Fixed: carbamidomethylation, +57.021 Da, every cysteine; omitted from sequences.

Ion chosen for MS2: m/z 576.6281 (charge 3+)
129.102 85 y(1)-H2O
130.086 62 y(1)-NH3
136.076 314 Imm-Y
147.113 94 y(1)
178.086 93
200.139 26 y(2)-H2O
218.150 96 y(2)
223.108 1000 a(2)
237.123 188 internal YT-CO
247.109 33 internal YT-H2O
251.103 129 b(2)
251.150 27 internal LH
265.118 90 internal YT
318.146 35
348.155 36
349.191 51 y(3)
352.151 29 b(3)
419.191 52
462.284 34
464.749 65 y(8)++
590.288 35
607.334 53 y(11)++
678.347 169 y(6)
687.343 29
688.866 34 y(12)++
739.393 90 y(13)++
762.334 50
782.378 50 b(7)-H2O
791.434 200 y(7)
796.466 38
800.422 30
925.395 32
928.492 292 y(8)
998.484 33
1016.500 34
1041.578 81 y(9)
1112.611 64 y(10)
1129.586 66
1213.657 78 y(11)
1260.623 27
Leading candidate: SYTYTALHLSELMAK (0.99)
Mods: none | Calculated mass: 1726.8600 Da | Precursor error: +1.4 ppm | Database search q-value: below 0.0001 | Neutral mass: 1726.862 Da

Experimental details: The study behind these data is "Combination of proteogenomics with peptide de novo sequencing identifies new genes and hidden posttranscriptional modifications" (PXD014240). The sample was prepared from Sordaria macrospora. Recorded for this sample: strain: R19027 (wild type); genotype: wild type; genome: PRJNA391581; material: mycelium; time: 7 days; medium: BMM liquid medium; method: trypsin digestion, pH 8. The protease used was trypsin.